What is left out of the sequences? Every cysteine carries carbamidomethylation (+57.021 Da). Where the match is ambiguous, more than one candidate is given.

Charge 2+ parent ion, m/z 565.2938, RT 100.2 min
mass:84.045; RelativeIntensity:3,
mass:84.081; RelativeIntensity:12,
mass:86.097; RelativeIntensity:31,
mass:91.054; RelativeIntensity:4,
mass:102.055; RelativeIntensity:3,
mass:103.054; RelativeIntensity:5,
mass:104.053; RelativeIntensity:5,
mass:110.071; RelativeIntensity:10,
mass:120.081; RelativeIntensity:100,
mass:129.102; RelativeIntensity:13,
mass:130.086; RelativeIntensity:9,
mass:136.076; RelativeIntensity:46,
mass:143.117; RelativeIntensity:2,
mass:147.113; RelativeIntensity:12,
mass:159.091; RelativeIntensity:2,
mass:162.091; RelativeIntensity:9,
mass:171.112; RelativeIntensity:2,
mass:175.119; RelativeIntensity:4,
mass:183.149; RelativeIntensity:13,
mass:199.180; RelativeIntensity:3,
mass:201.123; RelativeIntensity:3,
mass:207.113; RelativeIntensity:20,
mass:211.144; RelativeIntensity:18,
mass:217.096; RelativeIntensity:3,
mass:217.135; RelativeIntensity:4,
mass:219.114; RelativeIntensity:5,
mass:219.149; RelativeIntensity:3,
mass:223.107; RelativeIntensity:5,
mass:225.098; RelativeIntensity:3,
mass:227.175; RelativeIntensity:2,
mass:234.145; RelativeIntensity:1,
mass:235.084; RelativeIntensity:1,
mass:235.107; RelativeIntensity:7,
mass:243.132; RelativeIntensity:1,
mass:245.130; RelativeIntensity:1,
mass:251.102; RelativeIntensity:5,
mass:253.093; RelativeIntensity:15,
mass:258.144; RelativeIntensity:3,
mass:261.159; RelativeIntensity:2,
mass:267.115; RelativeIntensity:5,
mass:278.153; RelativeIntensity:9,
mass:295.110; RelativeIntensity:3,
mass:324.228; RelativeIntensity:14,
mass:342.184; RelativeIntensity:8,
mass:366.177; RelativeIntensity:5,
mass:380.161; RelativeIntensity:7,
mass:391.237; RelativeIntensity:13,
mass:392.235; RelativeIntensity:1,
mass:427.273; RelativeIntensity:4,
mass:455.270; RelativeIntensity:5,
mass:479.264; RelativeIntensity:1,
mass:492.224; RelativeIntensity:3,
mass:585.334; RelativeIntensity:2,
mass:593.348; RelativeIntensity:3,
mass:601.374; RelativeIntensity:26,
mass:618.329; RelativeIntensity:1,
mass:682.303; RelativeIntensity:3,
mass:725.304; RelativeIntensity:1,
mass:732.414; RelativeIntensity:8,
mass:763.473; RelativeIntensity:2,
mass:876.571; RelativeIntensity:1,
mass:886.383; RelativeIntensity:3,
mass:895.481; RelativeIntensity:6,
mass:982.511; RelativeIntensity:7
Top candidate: FSYMPIIMK (prob. 99%)
Error: +1.7 ppm | Share of listed intensity explained: 79% | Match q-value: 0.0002 | Measured neutral mass: 1128.573 Da | Residues whose order the peaks leave open: P5-I6
Interpreted peaks:
mass:84.045; RelativeIntensity:3; ann:unassigned,
mass:84.081; RelativeIntensity:12; ann:imm K-NH3,
mass:86.097; RelativeIntensity:31; ann:imm L/I,
mass:91.054; RelativeIntensity:4; ann:unassigned,
mass:102.055; RelativeIntensity:3; ann:unassigned,
mass:103.054; RelativeIntensity:5; ann:unassigned,
mass:104.053; RelativeIntensity:5; ann:imm M,
mass:110.071; RelativeIntensity:10; ann:unassigned,
mass:120.081; RelativeIntensity:100; ann:imm F,
mass:129.102; RelativeIntensity:13; ann:y1-H2O,
mass:130.086; RelativeIntensity:9; ann:y1-NH3,
mass:136.076; RelativeIntensity:46; ann:imm Y,
mass:143.117; RelativeIntensity:2; ann:unassigned,
mass:147.113; RelativeIntensity:12; ann:y1,
mass:159.091; RelativeIntensity:2; ann:unassigned,
mass:162.091; RelativeIntensity:9; ann:unassigned,
mass:171.112; RelativeIntensity:2; ann:unassigned,
mass:175.119; RelativeIntensity:4; ann:unassigned,
mass:183.149; RelativeIntensity:13; ann:internal-PI-CO,
mass:199.180; RelativeIntensity:3; ann:internal-II-CO,
mass:201.123; RelativeIntensity:3; ann:unassigned,
mass:207.113; RelativeIntensity:20; ann:a2,
mass:211.144; RelativeIntensity:18; ann:internal-PI,
mass:217.096; RelativeIntensity:3; ann:b2-H2O,
mass:217.135; RelativeIntensity:4; ann:internal-IM-CO,
mass:219.114; RelativeIntensity:5; ann:unassigned,
mass:219.149; RelativeIntensity:3; ann:unassigned,
mass:223.107; RelativeIntensity:5; ann:internal-SY-CO,
mass:225.098; RelativeIntensity:3; ann:unassigned,
mass:227.175; RelativeIntensity:2; ann:internal-II,
mass:234.145; RelativeIntensity:1; ann:unassigned,
mass:235.084; RelativeIntensity:1; ann:unassigned,
mass:235.107; RelativeIntensity:7; ann:b2,
mass:243.132; RelativeIntensity:1; ann:unassigned,
mass:245.130; RelativeIntensity:1; ann:internal-IM,
mass:251.102; RelativeIntensity:5; ann:internal-SY,
mass:253.093; RelativeIntensity:15; ann:unassigned,
mass:258.144; RelativeIntensity:3; ann:unassigned,
mass:261.159; RelativeIntensity:2; ann:unassigned,
mass:267.115; RelativeIntensity:5; ann:internal-YM-CO,
mass:278.153; RelativeIntensity:9; ann:y2,
mass:295.110; RelativeIntensity:3; ann:internal-YM,
mass:324.228; RelativeIntensity:14; ann:internal-PII,
mass:342.184; RelativeIntensity:8; ann:internal-MPI,
mass:366.177; RelativeIntensity:5; ann:unassigned,
mass:380.161; RelativeIntensity:7; ann:b3-H2O,
mass:391.237; RelativeIntensity:13; ann:y3,
mass:392.235; RelativeIntensity:1; ann:unassigned,
mass:427.273; RelativeIntensity:4; ann:unassigned,
mass:455.270; RelativeIntensity:5; ann:internal-MPII,
mass:479.264; RelativeIntensity:1; ann:unassigned,
mass:492.224; RelativeIntensity:3; ann:unassigned,
mass:585.334; RelativeIntensity:2; ann:unassigned,
mass:593.348; RelativeIntensity:3; ann:unassigned,
mass:601.374; RelativeIntensity:26; ann:y5,
mass:618.329; RelativeIntensity:1; ann:unassigned,
mass:682.303; RelativeIntensity:3; ann:unassigned,
mass:725.304; RelativeIntensity:1; ann:unassigned,
mass:732.414; RelativeIntensity:8; ann:y6,
mass:763.473; RelativeIntensity:2; ann:unassigned,
mass:876.571; RelativeIntensity:1; ann:unassigned,
mass:886.383; RelativeIntensity:3; ann:unassigned,
mass:895.481; RelativeIntensity:6; ann:y7,
mass:982.511; RelativeIntensity:7; ann:y8

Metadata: The sample comes from Mytilus edulis. Sample conditions: material: digestive gland mitochondria; extract: phosphoprotein enrichment; treatment: hypoxia-reoxygenation (10 min anoxia, 15 min reoxygenation). The protease used was trypsin. Acquisition was done on Q Exactive.